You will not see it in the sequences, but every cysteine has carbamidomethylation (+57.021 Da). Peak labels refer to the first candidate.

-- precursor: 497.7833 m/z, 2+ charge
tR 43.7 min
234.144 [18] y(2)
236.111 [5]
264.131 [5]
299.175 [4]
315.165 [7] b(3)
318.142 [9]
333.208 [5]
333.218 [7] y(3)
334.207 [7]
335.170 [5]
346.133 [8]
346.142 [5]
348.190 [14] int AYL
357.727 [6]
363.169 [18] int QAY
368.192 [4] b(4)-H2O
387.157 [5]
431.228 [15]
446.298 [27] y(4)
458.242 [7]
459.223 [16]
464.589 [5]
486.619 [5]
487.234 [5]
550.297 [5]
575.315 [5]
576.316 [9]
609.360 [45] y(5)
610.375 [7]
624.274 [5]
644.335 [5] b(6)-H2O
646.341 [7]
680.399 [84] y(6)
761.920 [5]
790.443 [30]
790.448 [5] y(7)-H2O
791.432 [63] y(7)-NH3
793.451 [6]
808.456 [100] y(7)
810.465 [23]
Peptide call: SVQAYLVSK (high, 99%)
Molecular formula: C45H75N11O14
Calculated mass: 993.5495 Da
Mass error: +2.6 ppm
Measured neutral mass: 993.552 Da
Specificity: one end was not made by the enzyme
Residues whose order the peaks leave open: S1-V2, S8-K9

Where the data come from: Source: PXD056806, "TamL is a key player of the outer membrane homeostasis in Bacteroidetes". Sample from Flavobacterium johnsoniae. Recorded for this sample: medium: CYE medium. Proteins were digested with trypsin. Spectrometer: timsTOF Pro.